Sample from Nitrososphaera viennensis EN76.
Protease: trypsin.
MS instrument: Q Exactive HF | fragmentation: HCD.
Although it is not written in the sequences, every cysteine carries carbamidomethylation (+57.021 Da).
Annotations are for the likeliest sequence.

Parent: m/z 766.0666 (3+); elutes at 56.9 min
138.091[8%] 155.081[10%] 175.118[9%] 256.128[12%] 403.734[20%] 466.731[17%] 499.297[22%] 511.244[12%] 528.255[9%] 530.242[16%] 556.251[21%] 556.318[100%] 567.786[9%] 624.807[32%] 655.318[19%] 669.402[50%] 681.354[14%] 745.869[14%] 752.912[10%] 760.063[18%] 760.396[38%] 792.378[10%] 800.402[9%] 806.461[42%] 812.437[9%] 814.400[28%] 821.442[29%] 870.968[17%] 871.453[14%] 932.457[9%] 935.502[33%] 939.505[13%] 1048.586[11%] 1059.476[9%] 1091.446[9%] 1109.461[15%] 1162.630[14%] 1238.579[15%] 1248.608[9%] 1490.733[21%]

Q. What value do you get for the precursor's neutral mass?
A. (m/z − 1.00728) × 3 = 2295.178 Da.

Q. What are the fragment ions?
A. 175.118 = y1, 499.297 = y5, 556.318 = y6, 669.402 = y7, 806.461 = y8, 403.734 = y8++, 935.502 = y9, 1048.586 = y10, 1162.630 = y11, 752.912 = y14++, 821.442 = y15++, 870.968 = y16++, 939.505 = y17++, 155.081 = b2, 256.128 = b3, 556.251 = b5, 655.318 = b6, 792.378 = b7, 511.244 = b9++, 567.786 = b10++, 1248.608 = b11, 624.807 = b11++, 681.354 = b12++, 1490.733 = b13, 745.869 = b13++, 814.400 = b14++, 812.437 = y15-H2O++, 528.255 = a5, 760.063 = precursor-H2O+++, 760.396 = precursor-NH3+++

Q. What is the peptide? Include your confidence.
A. PGTYHVHTQLNIEHIGPGLGR
ID confidence: 0.99
Could also be: n/a

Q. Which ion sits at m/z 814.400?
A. That peak, m/z 814.400, is b14++: the first 14 residues (PGTYHVHTQLNIEH), charge 2+.

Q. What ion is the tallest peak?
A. The annotation at m/z 556.318 is y6, which stands for the last 6 residues (GPGLGR), charge 1+.

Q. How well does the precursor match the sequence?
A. -4.0 ppm, based on a calculated m/z of 766.0697.

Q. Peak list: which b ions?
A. b2, b3, b5, b6, b7, b9, b10, b11, b12, b13 and b14.